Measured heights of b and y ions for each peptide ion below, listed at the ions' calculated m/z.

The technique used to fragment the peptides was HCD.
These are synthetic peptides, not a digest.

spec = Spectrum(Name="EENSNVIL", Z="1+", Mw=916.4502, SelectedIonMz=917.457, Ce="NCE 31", peak_list=[(245.186,22,"y2"),(259.092,22,"b2"),(373.135,32,"b3"),(460.167,24,"b4"),(574.210,41,"b5"),(673.279,100,"b6")])

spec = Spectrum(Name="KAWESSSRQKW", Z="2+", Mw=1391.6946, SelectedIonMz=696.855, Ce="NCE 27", peak_list=[(200.139,9,"b2"),(333.192,6,"y2"),(386.219,7,"b3"),(515.261,7,"b4"),(594.810,100,"b10 2+"),(597.289,41,"y9 2+"),(632.807,36,"y10 2+"),(791.416,14,"y6"),(878.448,34,"y7"),(932.458,5,"b8"),(1007.490,27,"y8"),(1060.517,9,"b9"),(1193.570,29,"y9"),(1264.607,20,"y10")])

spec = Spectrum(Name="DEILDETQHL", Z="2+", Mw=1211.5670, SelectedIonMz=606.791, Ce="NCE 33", peak_list=[(245.077,100,"b2"),(269.161,35,"y2"),(358.161,21,"b3"),(397.219,3,"y3"),(498.267,6,"y4"),(627.310,7,"y5"),(742.337,25,"y6"),(855.421,24,"y7"),(968.505,5,"y8")])

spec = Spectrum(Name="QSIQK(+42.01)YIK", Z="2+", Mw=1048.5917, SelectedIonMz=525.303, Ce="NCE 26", peak_list=[(147.113,97,"y1"),(216.098,18,"b2"),(260.197,33,"y2"),(329.182,23,"b3"),(361.216,23,"y5 2+"),(417.758,29,"y6 2+"),(423.260,53,"y3"),(457.241,11,"b4"),(593.366,100,"y4"),(721.424,95,"y5"),(834.508,58,"y6"),(903.493,5,"b7"),(921.540,32,"y7")])

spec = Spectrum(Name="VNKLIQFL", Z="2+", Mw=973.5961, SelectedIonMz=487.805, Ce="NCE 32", peak_list=[(132.102,78,"y1"),(214.119,19,"b2"),(279.170,100,"y2"),(342.214,21,"b3"),(348.724,10,"b6 2+"),(407.229,11,"y3"),(438.271,9,"y7 2+"),(455.298,50,"b4"),(520.313,3,"y4"),(568.382,37,"b5"),(633.397,5,"y5"),(696.440,38,"b6"),(761.492,28,"y6"),(843.509,10,"b7"),(875.535,36,"y7")])

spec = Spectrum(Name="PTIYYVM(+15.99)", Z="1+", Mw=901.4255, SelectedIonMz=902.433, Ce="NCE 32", peak_list=[(166.053,68,"y1"),(199.108,68,"b2"),(265.122,92,"y2"),(312.192,100,"b3"),(428.185,28,"y3"),(475.255,89,"b4"),(591.248,20,"y4"),(638.318,38,"b5"),(737.387,10,"b6")])

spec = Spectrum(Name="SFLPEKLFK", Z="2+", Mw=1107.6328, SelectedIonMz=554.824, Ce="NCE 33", peak_list=[(147.113,14,"y1"),(235.108,66,"b2"),(294.181,7,"y2"),(348.192,5,"b3"),(381.231,22,"y6 2+"),(407.265,7,"y3"),(437.773,12,"y7 2+"),(535.360,10,"y4"),(664.403,6,"y5"),(761.456,100,"y6"),(815.466,3,"b7"),(874.540,21,"y7"),(962.535,1,"b8")])

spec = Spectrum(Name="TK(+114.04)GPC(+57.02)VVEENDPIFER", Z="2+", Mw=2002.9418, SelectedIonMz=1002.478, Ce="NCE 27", peak_list=[(175.119,11,"y1"),(304.162,8,"y2"),(344.193,38,"b2"),(401.214,20,"b3"),(451.230,16,"y3"),(658.298,6,"b5"),(661.367,100,"y5"),(757.366,21,"b6"),(776.394,9,"y6"),(802.375,11,"y13 2+"),(830.885,14,"y14 2+"),(856.435,19,"b7"),(890.437,15,"y7"),(951.954,13,"y15 2+"),(985.477,13,"b8"),(1019.479,22,"y8"),(1114.520,5,"b9"),(1148.522,43,"y9"),(1228.563,3,"b10"),(1247.590,46,"y10"),(1343.590,16,"b11"),(1346.659,11,"y11"),(1506.689,3,"y12"),(1603.742,17,"y13"),(1660.764,47,"y14")])

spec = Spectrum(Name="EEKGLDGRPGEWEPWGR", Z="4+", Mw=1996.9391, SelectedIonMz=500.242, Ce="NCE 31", peak_list=[(175.119,7,"y1"),(232.140,11,"y2"),(258.140,39,"y4 2+"),(328.170,1,"b9 3+"),(418.220,26,"y3"),(443.225,2,"b8 2+"),(515.273,100,"y4"),(557.293,2,"b5"),(584.783,14,"b11 2+"),(644.315,3,"y5"),(663.821,12,"y11 2+"),(672.320,2,"b6"),(677.823,13,"b12 2+"),(721.334,3,"y12 2+"),(742.344,4,"b13 2+"),(806.387,1,"y14 2+"),(885.442,2,"b8")])

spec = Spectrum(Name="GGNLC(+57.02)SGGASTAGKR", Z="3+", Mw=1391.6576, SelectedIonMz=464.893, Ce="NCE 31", peak_list=[(115.050,25,"b2"),(175.119,19,"y1"),(229.093,80,"b3"),(266.664,7,"y5 2+"),(310.180,21,"y6 2+"),(342.177,34,"b4"),(345.698,13,"y7 2+"),(360.235,26,"y3"),(374.209,25,"y8 2+"),(402.720,47,"y9 2+"),(431.272,37,"y4"),(446.236,100,"y10 2+"),(526.251,93,"y11 2+"),(532.320,33,"y5"),(582.793,15,"y12 2+"),(619.352,72,"y6"),(690.389,18,"y7"),(747.411,26,"y8"),(804.432,70,"y9"),(891.464,47,"y10"),(1051.495,6,"y11")])